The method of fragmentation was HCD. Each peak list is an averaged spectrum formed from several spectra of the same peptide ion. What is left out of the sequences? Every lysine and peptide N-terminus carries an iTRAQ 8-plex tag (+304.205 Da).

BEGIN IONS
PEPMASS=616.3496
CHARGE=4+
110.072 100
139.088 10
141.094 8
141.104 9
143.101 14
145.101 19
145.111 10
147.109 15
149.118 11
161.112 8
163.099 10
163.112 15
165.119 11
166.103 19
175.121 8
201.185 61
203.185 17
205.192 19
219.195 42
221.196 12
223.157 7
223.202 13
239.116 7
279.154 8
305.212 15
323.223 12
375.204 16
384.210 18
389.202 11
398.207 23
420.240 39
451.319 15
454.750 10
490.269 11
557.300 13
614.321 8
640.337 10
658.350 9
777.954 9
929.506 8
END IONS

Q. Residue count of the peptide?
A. Its length is 13 residues.

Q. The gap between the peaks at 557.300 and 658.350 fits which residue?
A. Subtraction gives 101.050, which matches the residue mass of threonine (T) (101.048).

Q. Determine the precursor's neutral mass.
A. Computed: 2461.369 Da. Method: (m/z − 1.00728) × 4.

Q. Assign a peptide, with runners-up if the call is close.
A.
1. DHTHLALNKEDEK, probability 99%

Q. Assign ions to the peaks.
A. y_1 451.319, y_8^2 777.954, b_1 420.240, b_2 557.300, b_2^2 279.154, b_3 658.350, b_4^2 398.207, b_5^2 454.750, b_6^2 490.269, b_3-18 640.337, b_4-18^2 389.202, imm(H) 110.072, intact tag 305.212

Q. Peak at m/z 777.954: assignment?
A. The peak at m/z 777.954 is assigned to y_8^2, which represents the last 8 residues (ALNKEDEK), charge 2+.